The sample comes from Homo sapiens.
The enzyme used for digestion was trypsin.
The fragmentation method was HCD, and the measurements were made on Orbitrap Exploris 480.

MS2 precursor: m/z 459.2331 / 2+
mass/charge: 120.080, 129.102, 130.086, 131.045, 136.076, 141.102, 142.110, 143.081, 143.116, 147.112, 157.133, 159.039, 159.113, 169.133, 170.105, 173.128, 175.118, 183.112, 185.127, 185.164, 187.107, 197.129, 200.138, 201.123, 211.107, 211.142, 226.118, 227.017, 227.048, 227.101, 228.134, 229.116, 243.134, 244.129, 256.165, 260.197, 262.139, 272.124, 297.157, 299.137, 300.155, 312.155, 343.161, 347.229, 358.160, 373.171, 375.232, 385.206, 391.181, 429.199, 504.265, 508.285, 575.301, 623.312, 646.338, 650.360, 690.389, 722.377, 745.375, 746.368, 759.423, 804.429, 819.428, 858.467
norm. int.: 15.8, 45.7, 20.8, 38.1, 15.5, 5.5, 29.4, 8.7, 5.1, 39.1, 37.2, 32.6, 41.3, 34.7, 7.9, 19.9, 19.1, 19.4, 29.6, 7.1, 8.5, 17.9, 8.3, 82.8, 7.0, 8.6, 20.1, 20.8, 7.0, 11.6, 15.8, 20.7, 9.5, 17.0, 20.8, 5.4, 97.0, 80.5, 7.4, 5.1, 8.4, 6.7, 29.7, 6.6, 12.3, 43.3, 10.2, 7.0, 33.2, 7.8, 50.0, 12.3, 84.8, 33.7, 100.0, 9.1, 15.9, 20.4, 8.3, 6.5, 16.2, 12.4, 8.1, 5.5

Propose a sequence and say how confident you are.
[+43.0058]-DLAALEDK
Probability: 0.90
Other candidates: none in contention

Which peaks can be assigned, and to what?
129.102 y1-H2O
130.086 y1-NH3
131.045 a1
143.081 internal AA
147.112 y1
157.133 internal LA-CO
159.039 b1
185.127 internal LA
243.134 internal LE
244.129 a2
256.165 internal LAA
262.139 y2
272.124 b2
343.161 b3
358.160 internal LED
373.171 y3-H2O
385.206 internal AALE
391.181 y3
429.199 internal ALED
504.265 y4
575.301 y5
646.338 y6
759.423 y7

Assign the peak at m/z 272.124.
The signal at m/z 272.124 corresponds to b2, namely the first 2 residues (DL), charge 1+.

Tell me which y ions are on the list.
y1, y2, y3, y4, y5, y6 and y7.